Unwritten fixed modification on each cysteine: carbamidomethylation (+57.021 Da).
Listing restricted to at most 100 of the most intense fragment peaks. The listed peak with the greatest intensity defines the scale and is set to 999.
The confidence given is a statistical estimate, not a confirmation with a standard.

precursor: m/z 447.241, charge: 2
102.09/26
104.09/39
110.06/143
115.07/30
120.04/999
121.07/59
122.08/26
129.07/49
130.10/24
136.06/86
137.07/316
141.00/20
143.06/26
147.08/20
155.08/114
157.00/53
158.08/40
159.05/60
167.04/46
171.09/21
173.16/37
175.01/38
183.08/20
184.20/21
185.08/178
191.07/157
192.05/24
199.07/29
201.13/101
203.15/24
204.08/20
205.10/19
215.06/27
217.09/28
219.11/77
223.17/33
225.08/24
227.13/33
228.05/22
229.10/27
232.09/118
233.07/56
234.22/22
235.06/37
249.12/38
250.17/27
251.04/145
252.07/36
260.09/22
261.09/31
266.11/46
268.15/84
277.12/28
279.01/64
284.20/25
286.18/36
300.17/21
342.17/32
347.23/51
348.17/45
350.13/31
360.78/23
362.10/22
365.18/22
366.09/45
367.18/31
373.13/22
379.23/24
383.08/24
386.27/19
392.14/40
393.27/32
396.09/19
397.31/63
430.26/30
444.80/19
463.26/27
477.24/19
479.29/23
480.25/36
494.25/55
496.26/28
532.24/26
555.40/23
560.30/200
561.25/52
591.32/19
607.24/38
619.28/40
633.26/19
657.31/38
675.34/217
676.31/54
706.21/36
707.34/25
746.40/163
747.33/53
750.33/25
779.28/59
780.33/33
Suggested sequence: FADYLVR[Label:13C(6)15N(4)], high, 99%
Modified residues: a heavy SILAC label on R7 | Neutral mass: 892.467 Da
Peak labels: imm(Y) 136.06, y1 185.08, a2 191.07, b2-H2O 201.13, b2 219.11, y2 284.20, y3-H2O 379.23, y3 397.31, y4 560.30, y4 isotope 561.25, y5-H2O 657.31, y5 675.34, y5 isotope 676.31, y6 746.40, y6 isotope 747.33

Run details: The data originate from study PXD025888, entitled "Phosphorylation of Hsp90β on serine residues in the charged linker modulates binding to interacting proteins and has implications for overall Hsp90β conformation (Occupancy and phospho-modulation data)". Species sampled: Homo sapiens. The measurements were made on Orbitrap Fusion. Fragment tolerance: 0.5 m/z.